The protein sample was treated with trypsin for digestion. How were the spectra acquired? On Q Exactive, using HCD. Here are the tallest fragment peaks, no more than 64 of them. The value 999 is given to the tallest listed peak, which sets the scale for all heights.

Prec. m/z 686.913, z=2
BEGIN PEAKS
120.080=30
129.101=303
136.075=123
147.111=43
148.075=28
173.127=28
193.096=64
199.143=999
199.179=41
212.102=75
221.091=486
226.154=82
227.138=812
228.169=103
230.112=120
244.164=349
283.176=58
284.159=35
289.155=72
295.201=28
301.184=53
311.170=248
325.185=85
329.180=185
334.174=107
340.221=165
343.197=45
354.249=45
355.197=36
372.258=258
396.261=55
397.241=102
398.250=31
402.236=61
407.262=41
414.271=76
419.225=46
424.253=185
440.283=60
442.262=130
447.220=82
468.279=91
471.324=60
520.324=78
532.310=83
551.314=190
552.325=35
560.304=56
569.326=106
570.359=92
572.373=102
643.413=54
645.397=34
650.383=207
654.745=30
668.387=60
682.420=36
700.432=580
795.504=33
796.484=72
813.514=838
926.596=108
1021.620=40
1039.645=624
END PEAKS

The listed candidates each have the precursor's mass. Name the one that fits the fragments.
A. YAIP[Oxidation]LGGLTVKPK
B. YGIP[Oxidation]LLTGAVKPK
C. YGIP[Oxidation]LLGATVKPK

Candidate C, YGIP[Oxidation]LLGATVKPK.

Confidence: high
Interpreted peaks:
y1-H2O: 129.101
Y immonium: 136.075
y1: 147.111
a2: 193.096
int GAT-H2O: 212.102
b2: 221.091
y2-H2O: 226.154
y2-NH3: 227.138
int VK: 228.169
int GAT: 230.112
y2: 244.164
int GIP[Oxidation]: 284.159
int GATV: 329.180
b3: 334.174
int IP[Oxidation]L: 340.221
int LGAT: 343.197
y3-H2O: 354.249
y3: 372.258
int GIP[Oxidation]L: 397.241
y8²⁺: 407.262
a4: 419.225
b4: 447.220
int P[Oxidation]LLGA: 468.279
y4: 471.324
y10²⁺: 520.324
a5: 532.310
b5: 560.304
int P[Oxidation]LLGAT: 569.326
y5: 572.373
y6: 643.413
y7-H2O: 682.420
y7: 700.432
y8-H2O: 795.504
y8-NH3: 796.484
y8: 813.514
y9: 926.596
y10: 1039.645